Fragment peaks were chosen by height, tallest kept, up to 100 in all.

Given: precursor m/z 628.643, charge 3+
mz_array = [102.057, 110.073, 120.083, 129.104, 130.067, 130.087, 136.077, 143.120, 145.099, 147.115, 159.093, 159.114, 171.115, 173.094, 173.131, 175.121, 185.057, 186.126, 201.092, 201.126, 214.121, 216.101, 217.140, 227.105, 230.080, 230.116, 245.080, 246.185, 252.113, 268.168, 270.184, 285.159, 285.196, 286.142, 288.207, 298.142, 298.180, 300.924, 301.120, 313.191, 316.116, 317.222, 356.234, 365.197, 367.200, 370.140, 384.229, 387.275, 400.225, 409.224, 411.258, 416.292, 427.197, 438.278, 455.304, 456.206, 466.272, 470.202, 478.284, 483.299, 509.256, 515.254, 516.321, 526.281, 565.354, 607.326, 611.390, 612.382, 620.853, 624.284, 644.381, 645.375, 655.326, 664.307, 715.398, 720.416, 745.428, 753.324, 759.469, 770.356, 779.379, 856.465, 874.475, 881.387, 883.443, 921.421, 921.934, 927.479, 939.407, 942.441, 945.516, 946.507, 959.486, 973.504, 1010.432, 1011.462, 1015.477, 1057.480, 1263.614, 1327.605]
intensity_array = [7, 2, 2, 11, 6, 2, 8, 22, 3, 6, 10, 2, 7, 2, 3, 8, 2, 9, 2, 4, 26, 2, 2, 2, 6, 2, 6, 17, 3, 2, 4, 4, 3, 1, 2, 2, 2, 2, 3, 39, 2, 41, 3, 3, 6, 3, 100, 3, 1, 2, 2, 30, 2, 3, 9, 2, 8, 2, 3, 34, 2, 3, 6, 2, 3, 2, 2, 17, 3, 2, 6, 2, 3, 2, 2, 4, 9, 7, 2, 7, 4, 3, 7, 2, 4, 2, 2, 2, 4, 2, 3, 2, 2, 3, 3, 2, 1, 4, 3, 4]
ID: SVNHADEWAETQEVIR
Confidence in the match: probable, 90%
PTMs: none; Theoretical neutral mass: 1882.8810 Da; Bonds covered: 11 of 15; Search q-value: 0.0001; Source protein: UvrABC system protein C (uvrC, A0A9Q3SVY8); Position in protein: 422-437; Organism: Leuconostoc gasicomitatum; Measured neutral mass: 1882.907 Da
Peak annotations:
ion	m/z
immonium W	159.09
y6	745.43
y1	175.12
b7	753.32
y7	874.48
immonium E	102.06
y5	644.38
y4	516.32
b8	939.41
y8	945.52
y7-H2O	856.47
y3	387.28
b9	1010.43
y2	288.21
immonium H	110.07
a2	159.11
b8(2+)	470.20
b5	509.26
b6	624.28

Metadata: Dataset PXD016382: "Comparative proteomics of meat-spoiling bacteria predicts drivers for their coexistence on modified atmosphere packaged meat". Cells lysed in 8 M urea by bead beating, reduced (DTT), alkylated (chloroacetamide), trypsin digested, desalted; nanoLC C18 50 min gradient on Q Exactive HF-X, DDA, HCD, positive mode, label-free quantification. Sample details: material: bacterial cells; medium: meat simulation medium; time: exponential growth phase. Peptides were produced with trypsin as the protease. Note that the data were acquired on Q Exactive HF-X with HCD fragmentation.